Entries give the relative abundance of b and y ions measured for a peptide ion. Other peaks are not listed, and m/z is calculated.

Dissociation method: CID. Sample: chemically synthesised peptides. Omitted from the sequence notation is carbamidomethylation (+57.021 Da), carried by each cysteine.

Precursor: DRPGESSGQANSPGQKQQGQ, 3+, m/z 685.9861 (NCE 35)
204.098|4 <y2>
213.608|1 <b4(2+)>
272.135|10 <b2>
278.130|1 <b5(2+)>
294.659|1 <y5(2+)>
321.646|1 <b6(2+)>
332.156|6 <y3>
387.199|1 <y7(2+)>
393.672|1 <b8(2+)>
435.725|1 <y8(2+)>
460.215|5 <y4>
555.252|10 <b5>
571.781|23 <y11(2+)>
588.310|21 <y5>
642.284|16 <b6>
670.795|3 <b14(2+)>
707.837|3 <y14(2+)>
716.369|7 <y6>
729.316|5 <b7>
734.824|17 <b15(2+)>
773.390|11 <y7>
786.338|3 <b8>
798.872|14 <b16(2+)>
844.385|1 <y17(2+)>
862.901|34 <b17(2+)>
870.443|100 <y8>
892.912|33 <y18(2+)>
914.396|16 <b9>
926.930|83 <b18(2+)>
955.441|92 <b19(2+)>
957.475|19 <y9>
985.433|19 <b10>
1071.518|7 <y10>
1099.476|20 <b11>
1142.555|2 <y11>
1186.508|36 <b12>
1270.613|1 <y12>
1283.561|1 <b13>
1327.635|1 <y13>
1340.583|1 <b14>
1414.667|1 <y14>
1468.641|1 <b15>
1501.699|1 <y15>
1596.736|1 <b16>

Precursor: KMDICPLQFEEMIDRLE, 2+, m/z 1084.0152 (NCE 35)
375.170|5 <b3>
417.246|13 <y3>
488.254|5 <b4>
532.273|7 <y4>
567.278|1 <b9(2+)>
591.279|1 <y9(2+)>
645.357|7 <y5>
648.284|12 <b5>
655.308|1 <y10(2+)>
696.320|1 <b11(2+)>
745.337|1 <b6>
760.377|2 <y12(2+)>
776.397|15 <y6>
818.383|1 <b13(2+)>
840.392|6 <y13(2+)>
858.421|8 <b7>
896.934|1 <y14(2+)>
905.440|13 <y7>
953.947|17 <b15(2+)>
954.448|17 <y15(2+)>
986.480|10 <b8>
1010.489|21 <b16(2+)>
1019.968|8 <y16(2+)>
1034.482|16 <y8>
1133.548|5 <b9>
1181.551|34 <y9>
1262.591|8 <b10>
1309.609|12 <y10>
1391.633|7 <b11>
1422.693|5 <y11>
1519.746|100 <y12>
1522.674|6 <b12>
1635.758|6 <b13>
1679.777|36 <y13>
1750.785|12 <b14>
1792.861|17 <y14>
1906.886|1 <b15>
1907.888|9 <y15>

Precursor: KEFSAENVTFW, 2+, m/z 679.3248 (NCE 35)
205.097|24 <y1>
258.145|2 <b2>
282.145|1 <b5(2+)>
346.666|1 <b6(2+)>
352.166|74 <y2>
405.213|6 <b3>
453.213|27 <y3>
453.222|27 <b8(2+)>
492.245|6 <b4>
503.746|2 <b9(2+)>
552.282|7 <y4>
563.282|24 <b5>
577.280|21 <b10(2+)>
666.325|16 <y5>
692.325|18 <b6>
795.367|10 <y6>
806.368|11 <b7>
866.404|3 <y7>
905.436|75 <b8>
953.436|6 <y8>
1006.484|100 <b9>
1100.505|4 <y9>
1153.552|90 <b10>
1229.547|1 <y10>

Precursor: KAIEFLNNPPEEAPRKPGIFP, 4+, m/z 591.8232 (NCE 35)
200.139|1 <b2>
263.139|1 <y2>
272.169|1 <y7(3+)>
295.171|1 <b5(2+)>
304.520|1 <y8(3+)>
313.223|3 <b3>
328.199|1 <y9(3+)>
351.713|3 <b6(2+)>
371.213|1 <y10(3+)>
376.223|1 <y3>
408.734|3 <b7(2+)>
414.228|1 <y11(3+)>
433.245|1 <y4>
442.266|3 <b4>
446.579|1 <y12(3+)>
465.756|23 <b8(2+)>
478.930|76 <y13(3+)>
491.795|7 <y9(2+)>
514.282|5 <b9(2+)>
516.944|19 <y14(3+)>
530.297|1 <y5>
554.958|13 <y15(3+)>
556.317|5 <y10(2+)>
569.634|2 <b15(3+)>
589.334|1 <b5>
612.332|3 <b16(3+)>
620.838|1 <y11(2+)>
627.330|1 <b11(2+)>
641.676|1 <y17(3+)>
644.683|1 <b17(3+)>
658.392|1 <y6>
663.690|1 <b18(3+)>
669.364|46 <y12(2+)>
684.690|3 <y18(3+)>
691.851|1 <b12(2+)>
701.385|1 <b19(3+)>
702.419|12 <b6>
717.891|100 <y13(2+)>
722.385|6 <y19(3+)>
727.370|1 <b13(2+)>
746.064|9 <y20(3+)>
750.407|2 <b20(3+)>
774.912|26 <y14(2+)>
775.896|8 <b14(2+)>
814.493|2 <y7>
816.461|9 <b7>
831.934|10 <y15(2+)>
888.476|1 <y16(2+)>
911.546|1 <y8>
930.504|10 <b8>
966.521|1 <b17(2+)>
982.583|1 <y9>
1026.531|1 <y18(2+)>
1027.557|1 <b9>
1051.573|1 <b19(2+)>
1111.626|1 <y10>
1118.592|1 <y20(2+)>
1124.610|1 <b10>
1125.108|1 <b20(2+)>
1253.652|1 <b11>
1337.721|1 <y12>

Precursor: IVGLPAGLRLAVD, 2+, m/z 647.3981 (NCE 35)
213.160|4 <b2>
233.113|2 <y2>
270.181|14 <b3>
304.150|1 <y3>
372.224|1 <y7(2+)>
383.265|14 <b4>
407.743|1 <y8(2+)>
417.234|1 <y4>
439.285|1 <b9(2+)>
456.269|9 <y9(2+)>
480.318|1 <b5>
495.827|1 <b10(2+)>
512.811|1 <y10(2+)>
531.345|10 <b11(2+)>
541.322|3 <y11(2+)>
551.355|1 <b6>
573.336|3 <y5>
580.879|17 <b12(2+)>
590.856|1 <y12(2+)>
608.377|1 <b7>
686.420|1 <y6>
721.461|2 <b8>
743.441|3 <y7>
814.478|2 <y8>
877.562|3 <b9>
911.531|100 <y9>
990.646|1 <b10>
1024.615|1 <y10>
1061.683|6 <b11>
1081.636|11 <y11>
1160.751|1 <b12>
1180.705|1 <y12>

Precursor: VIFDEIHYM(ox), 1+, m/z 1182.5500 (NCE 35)
329.117|1 <y2>
360.228|1 <b3>
466.175|29 <y3>
475.255|1 <b4>
579.260|7 <y4>
604.298|6 <b5>
708.302|6 <y5>
717.382|11 <b6>
823.329|3 <y6>
854.441|60 <b7>
970.398|8 <y7>
1017.504|100 <b8>
1083.482|1 <y8>

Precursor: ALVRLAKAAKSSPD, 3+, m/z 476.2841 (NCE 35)
134.045|1 <y1>
185.128|15 <b2>
220.653|1 <b4(2+)>
231.098|34 <y2>
277.195|2 <b5(2+)>
284.197|2 <b3>
312.713|5 <b6(2+)>
318.130|4 <y3>
338.169|10 <y7(2+)>
376.761|10 <b7(2+)>
402.217|21 <y8(2+)>
405.162|3 <y4>
412.279|56 <b8(2+)>
437.735|17 <y9(2+)>
440.298|11 <b4>
447.798|8 <b9(2+)>
494.277|2 <y10(2+)>
511.845|14 <b10(2+)>
533.257|16 <y5>
553.382|11 <b5>
555.361|19 <b11(2+)>
572.328|16 <y11(2+)>
598.877|57 <b12(2+)>
604.294|60 <y6>
621.862|85 <y12(2+)>
624.419|77 <b6>
647.404|2 <b13(2+)>
675.331|100 <y7>
678.404|15 <y13(2+)>
752.514|31 <b7>
803.426|10 <y8>
823.551|1 <b8>
874.463|1 <y9>
894.588|2 <b9>
987.547|1 <y10>

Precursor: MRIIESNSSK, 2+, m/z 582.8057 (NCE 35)
234.145|22 <y2>
288.149|17 <b2>
321.177|15 <y3>
322.183|2 <b5(2+)>
401.233|9 <b3>
422.721|2 <b7(2+)>
435.220|8 <y4>
439.235|1 <y8(2+)>
466.237|8 <b8(2+)>
509.753|2 <b9(2+)>
514.317|39 <b4>
517.285|10 <y9(2+)>
522.252|77 <y5>
643.360|100 <b5>
651.294|24 <y6>
730.392|17 <b6>
764.378|21 <y7>
844.435|44 <b7>
877.463|37 <y8>
931.467|53 <b8>
1018.499|66 <b9>
1033.564|1 <y9>

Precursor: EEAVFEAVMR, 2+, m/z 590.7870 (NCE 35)
175.119|2 <y1>
259.092|3 <b2>
303.157|1 <y5(2+)>
306.159|15 <y2>
330.130|3 <b3>
376.692|1 <y6(2+)>
405.228|11 <y3>
426.226|3 <y7(2+)>
429.198|7 <b4>
461.744|2 <y8(2+)>
476.265|25 <y4>
526.266|5 <y9(2+)>
576.266|3 <b5>
605.308|25 <y5>
705.309|2 <b6>
752.376|100 <y6>
776.346|2 <b7>
851.444|7 <y7>
875.415|3 <b8>
922.482|8 <y8>
1006.455|2 <b9>
1051.524|1 <y9>